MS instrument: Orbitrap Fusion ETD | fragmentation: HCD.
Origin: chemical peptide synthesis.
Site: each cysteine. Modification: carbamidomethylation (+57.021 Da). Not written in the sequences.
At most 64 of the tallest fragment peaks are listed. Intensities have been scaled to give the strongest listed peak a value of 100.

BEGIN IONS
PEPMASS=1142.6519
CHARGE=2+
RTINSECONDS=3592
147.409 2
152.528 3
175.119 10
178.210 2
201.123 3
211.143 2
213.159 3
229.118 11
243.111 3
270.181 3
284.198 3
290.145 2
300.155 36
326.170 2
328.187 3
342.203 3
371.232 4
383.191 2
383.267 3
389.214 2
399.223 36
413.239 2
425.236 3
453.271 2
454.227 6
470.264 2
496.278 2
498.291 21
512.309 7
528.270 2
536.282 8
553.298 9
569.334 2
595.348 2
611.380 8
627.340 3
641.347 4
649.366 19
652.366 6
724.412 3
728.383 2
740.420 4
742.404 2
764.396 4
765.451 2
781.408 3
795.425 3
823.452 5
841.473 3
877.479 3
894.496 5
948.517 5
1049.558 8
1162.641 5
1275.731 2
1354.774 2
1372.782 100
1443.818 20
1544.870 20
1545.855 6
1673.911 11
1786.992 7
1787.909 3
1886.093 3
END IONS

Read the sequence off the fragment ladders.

The neutral mass is 2283.289 Da for the 2+ precursor at m/z 1142.6519.

y series | from C-terminus | start H2O + H+ (19.018):
y1 175.119: +156.101 = R
y2 290.145: +115.026 = D
y3 389.214: +99.069 = V
y4 536.282: +147.068 = F
y5 649.366: +113.084 = L/I
y6 764.396: +115.030 = D
y7 877.479: +113.083 = L/I
y8 948.517: +71.038 = A
y9 1049.558: +101.041 = T
y10 1162.641: +113.083 = L/I
y11 1275.731: +113.090 = L/I
y12 1372.782: +97.051 = P
y13 1443.818: +71.036 = A
y14 1544.870: +101.052 = T
y15 1673.911: +129.041 = E
y16 1786.992: +113.081 = L/I
Final y -> MH+: 497.30 = unidentified residues

With a proton (1.007) as the starting point, the b ladder from the N-terminus reads:
b2 229.118: +228.111 = possibly D + L/I, or E + V, or M + P (order not shown)
b3 300.155: +71.037 = A
b4 399.223: +99.068 = V
b5 498.291: +99.068 = V
b6 611.380: +113.089 = L/I
b7 740.420: +129.040 = E
b8 841.473: +101.053 = T

Partial sequence: (228.111 Da)AVVLETAPLLTALDLFVDR. Mass does not tell L from I, so L stands for either.

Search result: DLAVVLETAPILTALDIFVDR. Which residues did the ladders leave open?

228.111 = DL (calculated 228.111)
The peptide's calculated mass is 2283.273 Da.

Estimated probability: 90%
Explained peaks:
m/z 1372.782: y12
m/z 300.155: b3
m/z 399.223: b4
m/z 498.291: b5
m/z 1443.818: y13
m/z 1544.870: y14
m/z 649.366: y5
m/z 229.118: b2
m/z 1673.911: y15
m/z 175.119: y1
m/z 1049.558: y9
m/z 611.380: b6
m/z 536.282: y4
m/z 1786.992: y16
m/z 1545.855: y14 isotope
m/z 1162.641: y10
m/z 948.517: y8
m/z 894.496: b9-18
m/z 823.452: b8-18
m/z 371.232: a4
m/z 764.396: y6
m/z 740.420: b7
m/z 383.267: int LAVV
m/z 201.123: a2
m/z 284.198: int LAV
m/z 841.473: b8
m/z 877.479: y7
m/z 270.181: int AVV
m/z 342.203: int VLE
m/z 213.159: int VL
m/z 389.214: y3
m/z 290.145: y2
m/z 1275.731: y11
m/z 1354.774: y12-18
m/z 211.143: int PI
m/z 413.239: int ALDI